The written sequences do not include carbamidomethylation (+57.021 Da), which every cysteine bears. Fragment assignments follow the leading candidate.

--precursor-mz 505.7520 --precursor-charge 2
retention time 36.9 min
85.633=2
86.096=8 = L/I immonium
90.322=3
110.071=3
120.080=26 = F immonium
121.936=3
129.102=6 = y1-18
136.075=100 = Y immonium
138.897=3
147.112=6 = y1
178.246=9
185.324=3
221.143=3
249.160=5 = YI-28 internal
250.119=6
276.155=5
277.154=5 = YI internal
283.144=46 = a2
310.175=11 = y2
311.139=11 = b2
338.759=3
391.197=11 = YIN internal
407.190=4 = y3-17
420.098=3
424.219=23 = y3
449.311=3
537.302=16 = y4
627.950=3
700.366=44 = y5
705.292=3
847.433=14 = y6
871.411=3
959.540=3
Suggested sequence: YFYINYK [almost certain]
Mods: none
Formula: C52H67N9O12
Precursor error: -1.5 ppm
Intensity explained: 85%
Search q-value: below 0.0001
Precursor neutral mass: 1009.489 Da
Order taken from the database: none

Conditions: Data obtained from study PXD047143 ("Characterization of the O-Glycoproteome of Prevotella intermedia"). The material is from Prevotella intermedia ATCC 25611 = DSM 20706. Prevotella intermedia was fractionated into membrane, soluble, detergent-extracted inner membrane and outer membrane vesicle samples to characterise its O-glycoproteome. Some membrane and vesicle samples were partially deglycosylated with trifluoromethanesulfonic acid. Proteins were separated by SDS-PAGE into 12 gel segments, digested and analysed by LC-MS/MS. Conditions of this sample: strain: ATCC 25611. Enzymatic digestion was performed using trypsin. Spectrometer: Orbitrap Fusion Lumos.